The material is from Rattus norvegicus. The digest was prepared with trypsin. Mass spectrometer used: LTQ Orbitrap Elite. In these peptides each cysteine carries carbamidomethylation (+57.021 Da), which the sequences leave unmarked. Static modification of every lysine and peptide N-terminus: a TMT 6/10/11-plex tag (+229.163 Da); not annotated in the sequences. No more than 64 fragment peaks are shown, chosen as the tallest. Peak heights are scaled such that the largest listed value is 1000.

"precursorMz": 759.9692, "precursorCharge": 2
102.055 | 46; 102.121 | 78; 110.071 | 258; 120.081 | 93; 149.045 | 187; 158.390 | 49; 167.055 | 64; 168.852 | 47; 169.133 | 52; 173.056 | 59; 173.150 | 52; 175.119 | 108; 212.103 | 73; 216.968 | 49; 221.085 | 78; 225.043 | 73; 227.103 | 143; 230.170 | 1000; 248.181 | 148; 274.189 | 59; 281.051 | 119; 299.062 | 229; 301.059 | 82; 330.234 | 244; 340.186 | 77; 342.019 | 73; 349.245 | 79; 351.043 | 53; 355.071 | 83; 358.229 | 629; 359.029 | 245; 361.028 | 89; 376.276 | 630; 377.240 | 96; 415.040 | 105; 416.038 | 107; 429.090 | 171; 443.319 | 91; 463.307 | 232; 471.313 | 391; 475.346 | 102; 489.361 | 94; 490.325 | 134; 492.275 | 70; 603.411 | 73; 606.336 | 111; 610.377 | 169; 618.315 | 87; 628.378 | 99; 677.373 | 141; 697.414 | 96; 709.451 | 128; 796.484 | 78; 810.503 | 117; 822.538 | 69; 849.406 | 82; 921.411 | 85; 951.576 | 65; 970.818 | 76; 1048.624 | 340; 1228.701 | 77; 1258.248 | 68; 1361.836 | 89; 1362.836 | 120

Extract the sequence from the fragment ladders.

The precursor m/z of 759.9692 at charge 2+ translates to a neutral mass of 1517.924 Da.

The y-ion series, read from the C-terminus, with a start of 19.018 (water plus a proton):
y1 376.276: +357.258 = K(+229.16)
y2 463.307: +87.031 = S
y3 610.377: +147.070 = F
y4 709.451: +99.074 = V
y5 822.538: +113.087 = L/I
y6 951.576: +129.038 = E
y7 1048.624: +97.048 = P
From the final y ion to the whole peptide (MH+): 470.31 = tentatively L/I + Q, after taking off the terminal +229.16, order unknown

b ions: N-terminus first, starting mass one proton (1.007):
b1 358.229: +357.222 = Q with the terminal +229.16
b2 471.313: +113.084 = L/I
b4 697.414: +226.101 = tentatively E + P, order unknown
b5 810.503: +113.089 = L/I

For the matched peptide, QLPEIVFSK, the calculated mass is 1517.922 Da. The masses do not tell L from I, so that choice is not read from the ladders.

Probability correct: 0.99
Marked peaks:
mz,ion
102.055,imm. E
120.081,imm. F
230.170,whole tag
330.234,a(1)
340.186,internal LPE
358.229,b(1)
376.276,y(1)
443.319,a(2)
463.307,y(2)
471.313,b(2)
610.377,y(3)
697.414,b(4)
709.451,y(4)
810.503,b(5)
822.538,y(5)
951.576,y(6)
1048.624,y(7)